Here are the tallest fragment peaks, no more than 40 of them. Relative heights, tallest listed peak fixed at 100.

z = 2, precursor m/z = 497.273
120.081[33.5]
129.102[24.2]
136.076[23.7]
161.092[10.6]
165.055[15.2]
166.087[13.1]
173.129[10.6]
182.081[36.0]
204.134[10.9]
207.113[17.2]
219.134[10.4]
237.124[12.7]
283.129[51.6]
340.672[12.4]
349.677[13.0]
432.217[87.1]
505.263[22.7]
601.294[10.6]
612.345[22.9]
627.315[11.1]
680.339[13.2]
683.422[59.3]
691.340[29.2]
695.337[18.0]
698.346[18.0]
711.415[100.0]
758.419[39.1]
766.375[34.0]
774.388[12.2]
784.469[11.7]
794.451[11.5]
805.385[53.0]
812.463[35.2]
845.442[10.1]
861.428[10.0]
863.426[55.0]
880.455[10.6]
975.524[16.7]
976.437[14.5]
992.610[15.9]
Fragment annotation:
182.081,y1
283.129,y2
880.455,y8
612.345,b6
711.415,b7
812.463,b8
863.426,y8-NH3
432.217,y8-NH3++
794.451,b8-H2O
173.129,a2
683.422,a7
784.469,a8
136.076,Imm-Y
Peptide call: ISRTPGVTY (prob. 0.99)
Modified residues: none; Elemental formula: C44H72N12O14; Monoisotopic mass: 992.5291 Da; Share of listed intensity explained: 51%; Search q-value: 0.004; Protein: Immunoglobulin superfamily member 3 (IGSF3, O75054); Position in protein: 550-558; Protein's organism: Homo sapiens; Stretches of unproven order: S2-G6

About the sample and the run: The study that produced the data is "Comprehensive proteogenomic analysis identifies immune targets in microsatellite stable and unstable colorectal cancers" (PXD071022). Source species: Homo sapiens. Sample conditions: material: primary tumor tissue (colon); clinical group: colorectal adenocarcinoma; extract: HLA class I peptides (W6/32 immunoprecipitation). Enzyme field: none; sample not digested. Acquisition was done on Orbitrap Ascend.